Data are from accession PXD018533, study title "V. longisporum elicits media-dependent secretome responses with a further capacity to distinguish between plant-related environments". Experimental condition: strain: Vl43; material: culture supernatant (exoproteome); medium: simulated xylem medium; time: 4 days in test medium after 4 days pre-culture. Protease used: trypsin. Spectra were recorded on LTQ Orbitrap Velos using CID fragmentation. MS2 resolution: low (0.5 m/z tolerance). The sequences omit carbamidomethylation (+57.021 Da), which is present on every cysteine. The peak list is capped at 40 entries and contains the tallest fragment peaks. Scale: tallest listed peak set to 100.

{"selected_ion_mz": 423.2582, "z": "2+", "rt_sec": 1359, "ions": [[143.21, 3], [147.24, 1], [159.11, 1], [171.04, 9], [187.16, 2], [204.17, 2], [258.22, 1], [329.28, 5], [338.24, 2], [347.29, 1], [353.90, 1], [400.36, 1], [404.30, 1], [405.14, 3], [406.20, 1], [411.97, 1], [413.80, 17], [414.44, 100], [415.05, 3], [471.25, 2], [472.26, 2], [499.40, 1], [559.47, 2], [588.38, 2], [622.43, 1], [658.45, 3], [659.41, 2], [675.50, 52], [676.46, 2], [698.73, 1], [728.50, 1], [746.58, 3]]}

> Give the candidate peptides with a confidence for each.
{"VASGIASLK": "99%"}

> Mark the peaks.
y6 (588.38) | y7 (675.50) | y7++ (338.24) | y8 (746.58) | b2 (171.04) | y7-NH3 (658.45) | a2 (143.21) | prec-H2O++ (414.44) | y7 isotope (676.46)

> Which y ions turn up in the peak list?
y6, y7 and y8.